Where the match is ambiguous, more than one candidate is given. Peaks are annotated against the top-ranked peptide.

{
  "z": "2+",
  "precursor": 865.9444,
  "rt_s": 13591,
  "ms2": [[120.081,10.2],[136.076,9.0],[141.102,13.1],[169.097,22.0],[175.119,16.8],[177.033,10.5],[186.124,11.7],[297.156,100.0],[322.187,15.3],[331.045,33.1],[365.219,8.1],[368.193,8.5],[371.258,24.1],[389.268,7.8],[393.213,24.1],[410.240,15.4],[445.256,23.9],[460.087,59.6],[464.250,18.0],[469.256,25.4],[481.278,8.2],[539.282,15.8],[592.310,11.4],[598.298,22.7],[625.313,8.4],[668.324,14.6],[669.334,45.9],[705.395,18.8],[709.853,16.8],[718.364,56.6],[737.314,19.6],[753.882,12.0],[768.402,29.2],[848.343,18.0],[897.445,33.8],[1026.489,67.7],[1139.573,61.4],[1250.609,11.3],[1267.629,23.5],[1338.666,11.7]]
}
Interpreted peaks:
120.08: Imm-F
141.10: int. AP-CO
169.10: int. AP
175.12: y1
297.16: int. PAQ
322.19: y2
365.22: a4
368.19: int. APAQ
393.21: b4
410.24: int. PAQL
464.25: b5
469.26: y3
539.28: int. PAQLE
592.31: b6
598.30: y4
625.31: y10-H2O++
668.32: int. PAQLEE
669.33: y5
705.40: b7
709.85: y12-NH3++
718.36: y12++
753.88: y13++
768.40: y6
897.45: y7
1026.49: y8
1139.57: y9
1250.61: y10-NH3
1267.63: y10
1338.67: y11
ID: [Gln->pyro-Glu]-QIAPAQLEEVAEFFR [0.99]
Error: +3.9 ppm | Intensity explained: 77% | Cleavages seen: 13 of 14 | Observed mass: 1729.874 Da | Order not fixed by the main ion series: Q1-I2

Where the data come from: Protease for the digest: trypsin. Instrument = Q Exactive; fragmentation = HCD.